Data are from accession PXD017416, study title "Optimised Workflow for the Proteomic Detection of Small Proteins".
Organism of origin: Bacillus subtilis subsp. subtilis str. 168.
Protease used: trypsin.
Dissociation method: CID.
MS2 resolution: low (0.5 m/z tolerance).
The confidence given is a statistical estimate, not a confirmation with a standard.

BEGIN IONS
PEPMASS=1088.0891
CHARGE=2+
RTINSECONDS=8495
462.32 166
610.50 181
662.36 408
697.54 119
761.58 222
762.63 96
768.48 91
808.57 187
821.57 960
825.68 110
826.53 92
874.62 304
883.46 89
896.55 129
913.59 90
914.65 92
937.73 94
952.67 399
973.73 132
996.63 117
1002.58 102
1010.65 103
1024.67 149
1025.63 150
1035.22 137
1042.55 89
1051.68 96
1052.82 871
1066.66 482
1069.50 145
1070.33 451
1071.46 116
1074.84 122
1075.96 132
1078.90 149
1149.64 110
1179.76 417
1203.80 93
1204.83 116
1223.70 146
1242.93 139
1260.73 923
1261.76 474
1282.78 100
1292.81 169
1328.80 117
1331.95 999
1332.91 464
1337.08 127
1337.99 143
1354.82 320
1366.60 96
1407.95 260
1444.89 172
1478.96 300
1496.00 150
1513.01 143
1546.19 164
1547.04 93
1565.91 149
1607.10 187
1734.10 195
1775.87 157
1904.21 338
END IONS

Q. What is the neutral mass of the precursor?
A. 2174.164 Da = 2 × (m/z − 1.00728).

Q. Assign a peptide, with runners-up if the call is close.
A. LLADGVQADILNMPNPLQPR - 90%

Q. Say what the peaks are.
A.
mz,ion
821.57,y7
1066.66,y9
1179.76,y10
952.67,y8
1904.21,b18
1354.82,b13
1478.96,y13
1407.95,y12
1607.10,y14
610.50,y5
1292.81,y11
1565.91,b15
1223.70,b12
697.54,b7
996.63,b10
768.48,b8
883.46,b9

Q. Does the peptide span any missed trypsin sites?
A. No.

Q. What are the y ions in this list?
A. y5, y7, y8, y9, y10, y11, y12, y13 and y14.